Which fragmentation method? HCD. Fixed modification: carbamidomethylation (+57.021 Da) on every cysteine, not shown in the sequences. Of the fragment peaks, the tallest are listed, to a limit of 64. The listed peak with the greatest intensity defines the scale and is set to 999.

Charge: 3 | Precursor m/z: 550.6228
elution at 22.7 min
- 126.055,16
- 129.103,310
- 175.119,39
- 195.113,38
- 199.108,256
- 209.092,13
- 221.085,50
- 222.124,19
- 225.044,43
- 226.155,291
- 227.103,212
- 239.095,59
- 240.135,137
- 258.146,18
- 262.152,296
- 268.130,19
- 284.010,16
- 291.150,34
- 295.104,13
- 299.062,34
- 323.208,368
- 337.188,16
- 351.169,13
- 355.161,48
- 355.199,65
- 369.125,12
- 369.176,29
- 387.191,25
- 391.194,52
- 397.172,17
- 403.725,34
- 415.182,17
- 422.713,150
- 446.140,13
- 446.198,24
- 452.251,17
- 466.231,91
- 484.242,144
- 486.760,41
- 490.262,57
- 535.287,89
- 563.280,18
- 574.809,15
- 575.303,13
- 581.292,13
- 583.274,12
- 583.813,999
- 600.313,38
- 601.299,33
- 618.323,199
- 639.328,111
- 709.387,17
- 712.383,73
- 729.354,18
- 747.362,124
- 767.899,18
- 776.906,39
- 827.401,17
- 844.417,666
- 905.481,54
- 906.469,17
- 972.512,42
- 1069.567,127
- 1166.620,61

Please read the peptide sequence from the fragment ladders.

The precursor at m/z 550.6228 with charge 3+ has a neutral mass of 1648.847 Da.

The y series is read from the C-terminus and starts from water plus a proton (19.018):
y1 175.119: +156.101 = R
y2 262.152: +87.033 = S
y3 391.194: +129.042 = E
y4 490.262: +99.068 = V
y5 618.323: +128.061 = Q
y6 747.362: +129.039 = E
y7 844.417: +97.055 = P
y8 972.512: +128.095 = K
y9 1069.567: +97.055 = P
y10 1166.620: +97.053 = P
Spacing between the final y ion and MH+: 483.23 = a gap of unknown composition

b ladder, read from the N-terminal end, beginning with a proton (1.007):
b2 227.103: +226.096 = possibly E + P
b3 355.199: +128.096 = K
b4 484.242: +129.043 = E
b5 581.292: +97.050 = P

Together the steps give <226.096>KEPPKPEQVESR, with each open stretch written as its mass.

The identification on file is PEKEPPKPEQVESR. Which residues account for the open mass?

226.096 = PE (calculated 226.095)
Calculated mass 1648.842 Da; observed 1648.847 Da.

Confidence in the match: high, 99%
Interpreted peaks:
175.12,y1
195.11,PP internal
199.11,a2
209.09,b2-H2O
226.16,PK internal
227.10,b2
240.14,EK-H2O internal
258.15,EK internal
262.15,y2
291.15,b5^2
323.21,PPK internal
337.19,b3-H2O
355.16,PEQ internal
355.20,b3
369.18,EKE-H2O internal
387.19,EKE internal
391.19,y3
403.73,b7^2
422.71,y7^2
452.25,b8^2
466.23,b4-H2O
484.24,b4
486.76,y8^2
490.26,y4
535.29,y9^2
563.28,b5-H2O
574.81,y10-H2O^2
575.30,y10-NH3^2
581.29,b5
583.27,PEQVE internal
583.81,y10^2
600.31,y5-H2O
601.30,y5-NH3
618.32,y5
639.33,y11-H2O^2
712.38,y12^2
729.35,y6-H2O
747.36,y6
767.90,y13-H2O^2
776.91,y13^2
844.42,y7
972.51,y8
1069.57,y9
1166.62,y10